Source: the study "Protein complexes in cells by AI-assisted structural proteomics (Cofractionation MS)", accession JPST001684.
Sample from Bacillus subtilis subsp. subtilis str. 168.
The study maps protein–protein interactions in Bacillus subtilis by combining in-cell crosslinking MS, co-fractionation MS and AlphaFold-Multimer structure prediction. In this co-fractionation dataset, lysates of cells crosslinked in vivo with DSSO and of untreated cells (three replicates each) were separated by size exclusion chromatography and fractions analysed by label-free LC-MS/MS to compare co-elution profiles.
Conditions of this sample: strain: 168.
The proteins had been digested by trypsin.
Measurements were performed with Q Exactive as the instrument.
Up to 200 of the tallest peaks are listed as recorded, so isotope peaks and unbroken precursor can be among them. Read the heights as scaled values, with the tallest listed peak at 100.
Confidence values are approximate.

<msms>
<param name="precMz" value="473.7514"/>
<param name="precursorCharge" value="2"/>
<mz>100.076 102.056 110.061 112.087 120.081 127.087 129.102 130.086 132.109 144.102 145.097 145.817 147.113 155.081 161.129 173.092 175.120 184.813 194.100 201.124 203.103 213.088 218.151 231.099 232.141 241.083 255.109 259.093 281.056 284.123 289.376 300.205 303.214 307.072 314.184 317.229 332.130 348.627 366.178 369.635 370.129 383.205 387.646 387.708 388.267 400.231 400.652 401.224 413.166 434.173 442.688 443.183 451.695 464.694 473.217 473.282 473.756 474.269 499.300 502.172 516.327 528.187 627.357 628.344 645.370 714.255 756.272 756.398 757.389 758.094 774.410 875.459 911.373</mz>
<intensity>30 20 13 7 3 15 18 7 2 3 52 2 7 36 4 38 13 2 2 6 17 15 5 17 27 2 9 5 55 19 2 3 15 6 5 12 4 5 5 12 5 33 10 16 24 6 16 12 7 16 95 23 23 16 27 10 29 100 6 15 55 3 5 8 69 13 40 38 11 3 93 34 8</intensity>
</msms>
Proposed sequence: ATEEQAR(me)K (confidence 0.90)
Monoisotopic mass: 945.4880 Da
Error: +0.3 ppm
Explained intensity: 46%
Bond coverage: 7 of 7
Protein: Phosphate acetyltransferase (pta, P39646)
Protein's organism: Bacillus subtilis
Precursor neutral mass: 945.488 Da
Peak identities: 102.06 = immonium E | 129.10 = y1-H2O | 130.09 = y1-NH3 | 145.10 = a2 | 147.11 = y1 | 155.08 = b2-H2O | 173.09 = b2 | 203.10 = internal-TE-CO | 213.09 = internal-TE-H2O | 231.10 = internal-TE | 241.08 = internal-EE-H2O | 259.09 = internal-EE | 284.12 = b3-H2O | 300.21 = y2-NH3 | 314.18 = y5-H2O++ | 317.23 = y2 | 387.71 = y6++ | 388.27 = y3 | 413.17 = b4-H2O | 499.30 = y4-NH3 | 516.33 = y4 | 627.36 = y5-H2O | 628.34 = y5-NH3 | 645.37 = y5 | 756.40 = y6-H2O | 757.39 = y6-NH3 | 774.41 = y6 | 875.46 = y7